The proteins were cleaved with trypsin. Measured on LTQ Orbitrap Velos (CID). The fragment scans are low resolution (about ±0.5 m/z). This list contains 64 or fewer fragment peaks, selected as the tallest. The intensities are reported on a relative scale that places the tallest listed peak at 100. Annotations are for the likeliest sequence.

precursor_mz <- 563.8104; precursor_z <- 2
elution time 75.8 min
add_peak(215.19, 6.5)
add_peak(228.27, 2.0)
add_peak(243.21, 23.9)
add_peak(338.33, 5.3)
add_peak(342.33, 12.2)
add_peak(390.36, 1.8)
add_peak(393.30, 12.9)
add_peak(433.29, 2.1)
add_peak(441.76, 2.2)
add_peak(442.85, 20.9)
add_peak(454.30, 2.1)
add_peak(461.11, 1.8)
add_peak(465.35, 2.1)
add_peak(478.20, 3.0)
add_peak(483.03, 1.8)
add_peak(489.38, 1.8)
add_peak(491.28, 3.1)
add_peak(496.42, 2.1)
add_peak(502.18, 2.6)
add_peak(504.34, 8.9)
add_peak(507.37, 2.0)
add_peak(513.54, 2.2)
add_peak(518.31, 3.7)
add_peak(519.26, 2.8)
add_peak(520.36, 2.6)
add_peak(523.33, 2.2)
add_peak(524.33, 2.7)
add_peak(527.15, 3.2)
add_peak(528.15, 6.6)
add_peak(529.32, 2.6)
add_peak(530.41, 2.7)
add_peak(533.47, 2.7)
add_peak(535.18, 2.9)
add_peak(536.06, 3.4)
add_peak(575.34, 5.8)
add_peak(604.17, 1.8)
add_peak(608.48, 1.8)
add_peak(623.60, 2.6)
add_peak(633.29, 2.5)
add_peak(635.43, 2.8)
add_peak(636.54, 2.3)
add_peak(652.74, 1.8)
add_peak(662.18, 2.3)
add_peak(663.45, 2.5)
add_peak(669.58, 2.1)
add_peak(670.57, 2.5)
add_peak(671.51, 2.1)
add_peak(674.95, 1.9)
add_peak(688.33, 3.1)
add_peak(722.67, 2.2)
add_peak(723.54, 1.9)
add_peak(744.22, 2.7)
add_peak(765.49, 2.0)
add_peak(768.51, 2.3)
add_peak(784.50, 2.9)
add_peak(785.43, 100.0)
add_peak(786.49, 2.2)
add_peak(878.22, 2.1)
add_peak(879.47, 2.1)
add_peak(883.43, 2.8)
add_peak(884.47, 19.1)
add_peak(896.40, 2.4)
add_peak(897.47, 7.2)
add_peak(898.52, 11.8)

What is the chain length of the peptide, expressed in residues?
A total of 10 residues.

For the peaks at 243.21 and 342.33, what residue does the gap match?
Here the gap is 99.12, a match for valine (V) with its residue mass of 99.07.

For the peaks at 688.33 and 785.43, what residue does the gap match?
A difference of 97.10 is observed; it matches proline (P), residue mass 97.05.

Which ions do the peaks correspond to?
433.29 -> y3 | 504.34 -> y4 | 575.34 -> y5 | 688.33 -> y6 | 785.43 -> y7 | 393.30 -> y7^2+ | 884.47 -> y8 | 442.85 -> y8^2+ | 243.21 -> b2 | 342.33 -> b3 | 768.51 -> y7-NH3 | 215.19 -> a2 | 786.49 -> y7 isotope

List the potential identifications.
LEVPLAAEER [secure, 99%]

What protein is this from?
Uncharacterized protein, isoform D (Dmel\CG18135, Q86BI9), residues 177 to 186; number of other genes with the same peptide: 3.

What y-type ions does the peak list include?
y3, y4, y5, y6, y7 and y8.